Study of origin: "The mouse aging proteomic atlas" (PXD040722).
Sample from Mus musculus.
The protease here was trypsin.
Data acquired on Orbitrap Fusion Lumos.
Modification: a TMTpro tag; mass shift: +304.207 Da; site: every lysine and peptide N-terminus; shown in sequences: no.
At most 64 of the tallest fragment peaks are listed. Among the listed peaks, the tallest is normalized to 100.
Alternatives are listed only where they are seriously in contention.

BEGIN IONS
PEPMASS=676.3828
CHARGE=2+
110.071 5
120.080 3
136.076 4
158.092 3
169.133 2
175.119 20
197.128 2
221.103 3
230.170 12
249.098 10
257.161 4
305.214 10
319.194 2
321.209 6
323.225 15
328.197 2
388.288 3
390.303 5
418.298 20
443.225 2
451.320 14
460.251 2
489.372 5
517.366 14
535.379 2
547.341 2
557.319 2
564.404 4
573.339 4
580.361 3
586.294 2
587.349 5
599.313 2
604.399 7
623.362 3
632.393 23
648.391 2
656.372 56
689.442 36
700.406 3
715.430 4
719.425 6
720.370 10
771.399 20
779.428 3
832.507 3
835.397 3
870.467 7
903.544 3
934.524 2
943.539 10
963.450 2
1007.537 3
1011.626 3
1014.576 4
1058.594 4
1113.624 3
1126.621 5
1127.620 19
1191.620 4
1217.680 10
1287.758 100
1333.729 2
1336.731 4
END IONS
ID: LVN(deam)M(ox)LDAVR 99%
Calculated monoisotopic mass: 1350.7502 Da | Error: +0.6 ppm | Explained intensity: 43% | Organism: Mus musculus
Peaks accounted for:
| m/z | ion |
|---|---|
| 158.092 | y1-NH3 |
| 175.119 | y1 |
| 257.161 | y2-NH3 |
| 305.214 | intact tag |
| 328.197 | y3-NH3 |
| 390.303 | a1 |
| 418.298 | b1 |
| 443.225 | y4-NH3 |
| 460.251 | y4 |
| 489.372 | a2 |
| 517.366 | b2 |
| 573.339 | y5 |
| 604.399 | a3 |
| 632.393 | b3 |
| 656.372 | y6-CH4SO |
| 715.430 | b4-CH4SO |
| 720.370 | y6 |
| 771.399 | y7-CH4SO |
| 779.428 | b4 |
| 835.397 | y7 |
| 870.467 | y8-CH4SO |
| 943.539 | b6-CH4SO |
| 1007.537 | b6 |
| 1014.576 | b7-CH4SO |